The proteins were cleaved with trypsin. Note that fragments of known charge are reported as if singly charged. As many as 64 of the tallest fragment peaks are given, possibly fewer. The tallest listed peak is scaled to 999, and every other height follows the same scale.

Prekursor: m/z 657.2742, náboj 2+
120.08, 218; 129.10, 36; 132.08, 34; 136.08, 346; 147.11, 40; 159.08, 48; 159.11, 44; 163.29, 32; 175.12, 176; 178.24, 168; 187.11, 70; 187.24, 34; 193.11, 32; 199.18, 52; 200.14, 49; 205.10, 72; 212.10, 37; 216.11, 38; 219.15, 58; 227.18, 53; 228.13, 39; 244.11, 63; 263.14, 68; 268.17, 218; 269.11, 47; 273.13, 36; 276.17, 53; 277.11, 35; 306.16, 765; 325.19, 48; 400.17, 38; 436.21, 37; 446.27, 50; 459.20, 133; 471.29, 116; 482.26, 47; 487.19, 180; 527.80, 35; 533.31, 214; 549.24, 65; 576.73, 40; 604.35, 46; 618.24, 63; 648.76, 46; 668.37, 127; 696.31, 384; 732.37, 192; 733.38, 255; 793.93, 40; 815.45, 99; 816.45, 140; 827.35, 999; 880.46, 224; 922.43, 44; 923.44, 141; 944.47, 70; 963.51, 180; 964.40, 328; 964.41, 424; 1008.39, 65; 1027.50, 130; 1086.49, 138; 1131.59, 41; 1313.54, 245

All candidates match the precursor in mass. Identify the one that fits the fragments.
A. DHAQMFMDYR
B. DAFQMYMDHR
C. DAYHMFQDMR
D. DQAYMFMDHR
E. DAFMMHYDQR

Answer: C
For the b and y ions, the match counts are 1 for A, 1 for B, 9 for C, 1 for D and 1 for E.

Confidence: 99%
Annotated peaks: {"120.08": "F immonium", "136.08": "Y immonium", "159.08": "a2", "175.12": "y1", "269.11": "int HM", "306.16": "y2", "459.20": "a4", "487.19": "b4", "549.24": "y4", "618.24": "b5", "648.76": "precursor-NH3++", "696.31": "y5", "827.35": "y6", "964.41": "y7", "1008.39": "b8", "1313.54": "precursor"}